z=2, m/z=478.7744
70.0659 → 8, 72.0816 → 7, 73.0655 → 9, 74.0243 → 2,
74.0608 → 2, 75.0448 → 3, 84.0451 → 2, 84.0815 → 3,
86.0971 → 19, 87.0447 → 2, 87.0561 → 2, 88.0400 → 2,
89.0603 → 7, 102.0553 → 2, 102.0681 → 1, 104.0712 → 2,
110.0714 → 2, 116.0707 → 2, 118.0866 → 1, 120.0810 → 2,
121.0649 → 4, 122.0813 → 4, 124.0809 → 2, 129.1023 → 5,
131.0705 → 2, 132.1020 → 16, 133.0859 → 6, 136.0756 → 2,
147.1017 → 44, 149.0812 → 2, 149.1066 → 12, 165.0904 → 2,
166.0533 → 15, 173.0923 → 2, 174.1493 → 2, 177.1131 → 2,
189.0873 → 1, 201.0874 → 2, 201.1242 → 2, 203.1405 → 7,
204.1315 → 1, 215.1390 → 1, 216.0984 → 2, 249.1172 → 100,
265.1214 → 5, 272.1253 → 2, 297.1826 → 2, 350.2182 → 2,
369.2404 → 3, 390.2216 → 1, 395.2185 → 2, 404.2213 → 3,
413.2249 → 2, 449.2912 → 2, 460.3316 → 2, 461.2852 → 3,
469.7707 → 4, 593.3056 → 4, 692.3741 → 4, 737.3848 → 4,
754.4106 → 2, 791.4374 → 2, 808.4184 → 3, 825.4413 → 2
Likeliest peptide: QEKISPAAL
Probability correct: 35%
Could also be: TLPQLNSAL, probability 5%
Different peptides fit this precursor.
Observed mass: 955.534 Da
Annotation for the first candidate:
  70.0659 imm(P)
  84.0451 imm(E-18)
  84.0815 imm(K-17)
  86.0971 imm(L/I)
  102.0553 imm(E)
  132.1020 y1
  203.1405 y2
  350.2182 y7^2
  404.2213 b8-18^2
  413.2249 b8^2
  469.7707 parent-18^2
  737.3848 b7-17
  754.4106 b7
  808.4184 b8-17
  825.4413 b8

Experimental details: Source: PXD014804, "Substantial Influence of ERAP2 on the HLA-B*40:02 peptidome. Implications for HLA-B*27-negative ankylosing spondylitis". Sample source (organism): Homo sapiens. Was there a digestion step? No, the peptides were measured without protease treatment. MS instrument: Q Exactive | fragmentation: HCD.